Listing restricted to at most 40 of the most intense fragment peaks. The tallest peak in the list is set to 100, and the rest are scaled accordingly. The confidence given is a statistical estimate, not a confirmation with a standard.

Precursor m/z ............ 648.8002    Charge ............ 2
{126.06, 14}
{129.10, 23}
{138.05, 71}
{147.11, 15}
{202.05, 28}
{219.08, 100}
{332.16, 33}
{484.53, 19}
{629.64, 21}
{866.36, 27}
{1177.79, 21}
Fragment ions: y_1-H2O 129.10, y_1 147.11, b_2 219.08, b_3 332.16, y_8 866.36
Sequence: AM(+15.99)LVC(+57.02)SDAATNK (90%)
Calculated monoisotopic mass: 1295.5850 Da
Bond coverage: 4 of 11
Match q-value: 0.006
Residues whose order the peaks leave open: A1-M2, C5-N11

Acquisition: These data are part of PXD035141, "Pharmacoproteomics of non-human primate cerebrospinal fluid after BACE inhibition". The sample was sourced from Macaca mulatta. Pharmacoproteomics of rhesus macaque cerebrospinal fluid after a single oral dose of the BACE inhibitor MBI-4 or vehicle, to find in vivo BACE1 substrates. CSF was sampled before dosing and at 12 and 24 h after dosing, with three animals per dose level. CSF (50 µL) digested with LysC and trypsin by FASP, desalted on C18 STAGE tips. 1 µg peptides on EASY-nLC 1000, 50 cm C18 column, 270 min gradient, Q Exactive, top 10 fragmentation, label-free quantification. The sample: material: cerebrospinal fluid. Protein digestion was performed with trypsin. How were the spectra acquired? On Q Exactive, using HCD.